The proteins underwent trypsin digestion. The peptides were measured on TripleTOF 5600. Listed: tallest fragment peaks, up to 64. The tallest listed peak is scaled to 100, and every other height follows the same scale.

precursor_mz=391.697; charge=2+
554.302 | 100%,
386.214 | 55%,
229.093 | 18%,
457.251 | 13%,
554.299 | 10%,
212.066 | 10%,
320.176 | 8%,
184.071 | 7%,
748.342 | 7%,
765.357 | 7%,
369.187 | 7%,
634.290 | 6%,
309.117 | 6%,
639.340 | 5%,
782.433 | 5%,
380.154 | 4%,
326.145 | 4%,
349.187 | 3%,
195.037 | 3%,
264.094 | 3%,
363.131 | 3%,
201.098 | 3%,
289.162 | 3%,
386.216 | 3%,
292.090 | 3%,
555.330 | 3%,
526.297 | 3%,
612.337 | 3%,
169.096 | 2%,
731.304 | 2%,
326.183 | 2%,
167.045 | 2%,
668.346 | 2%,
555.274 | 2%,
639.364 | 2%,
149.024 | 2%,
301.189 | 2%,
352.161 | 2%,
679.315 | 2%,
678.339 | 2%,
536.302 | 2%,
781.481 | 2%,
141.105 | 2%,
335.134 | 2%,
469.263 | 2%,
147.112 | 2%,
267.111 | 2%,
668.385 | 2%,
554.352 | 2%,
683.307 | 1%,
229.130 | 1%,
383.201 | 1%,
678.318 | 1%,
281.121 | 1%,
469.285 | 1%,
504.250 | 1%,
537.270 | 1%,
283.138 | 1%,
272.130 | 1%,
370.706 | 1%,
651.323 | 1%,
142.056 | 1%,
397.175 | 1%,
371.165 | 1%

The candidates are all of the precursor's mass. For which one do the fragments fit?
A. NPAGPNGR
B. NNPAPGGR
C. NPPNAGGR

B. How many b and y ions match? 2 for A, 8 for B and 2 for C.

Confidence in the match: confident, 99%
Annotated peaks:
289.162: y3
386.214: y4
457.251: y5
229.130: y5++
554.302: y6
668.346: y7
229.093: b2
326.145: b3
369.187: y4-NH3
651.323: y7-NH3
212.066: b2-NH3
309.117: b3-NH3
380.154: b4-NH3
201.098: a2
169.096: int PA
283.138: int NPA